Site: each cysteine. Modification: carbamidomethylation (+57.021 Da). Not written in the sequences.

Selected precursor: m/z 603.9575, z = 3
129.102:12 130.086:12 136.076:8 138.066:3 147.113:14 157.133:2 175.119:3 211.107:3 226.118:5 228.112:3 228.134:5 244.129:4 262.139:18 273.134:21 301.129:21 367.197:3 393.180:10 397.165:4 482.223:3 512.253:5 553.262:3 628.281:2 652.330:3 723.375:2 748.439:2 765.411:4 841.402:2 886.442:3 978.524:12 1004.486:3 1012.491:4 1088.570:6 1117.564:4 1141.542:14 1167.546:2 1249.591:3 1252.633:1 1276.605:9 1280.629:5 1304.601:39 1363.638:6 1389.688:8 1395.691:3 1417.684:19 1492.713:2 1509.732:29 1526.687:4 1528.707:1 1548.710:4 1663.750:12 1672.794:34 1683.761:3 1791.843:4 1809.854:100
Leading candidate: HYNGGVLRDEYIMDK
Confidence: 99%
PTMs: none; Precursor mass error: -0.5 ppm; Matched intensity: 78%; Protein: Uncharacterized protein (NEMVEDRAFT_v1g247512, A7SUN8); Species: Nematostella vectensis; Precursor neutral mass: 1808.851 Da
Fragment ions: 129.102 y1-18, 130.086 y1-17, 136.076 immonium Y, 147.113 y1, 244.129 y2-18, 262.139 y2, 273.134 a2, 301.129 b2, 393.180 y3, 397.165 b3-18, 628.281 b6, 1012.491 b9, 1141.542 b10, 1276.605 a11, 1304.601 b11, 1389.688 a12, 1395.691 y12, 1417.684 b12, 1492.713 y13-17, 1509.732 y13, 1663.750 b14, 1672.794 y14, 1809.854 precursor

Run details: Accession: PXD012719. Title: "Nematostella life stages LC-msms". The sample is from Nematostella vectensis. Digestion protease: trypsin. The mass spectrometer was Q Exactive. These are deconvoluted peaks, so an ion of higher charge, the precursor included, can appear at its 1+ m/z.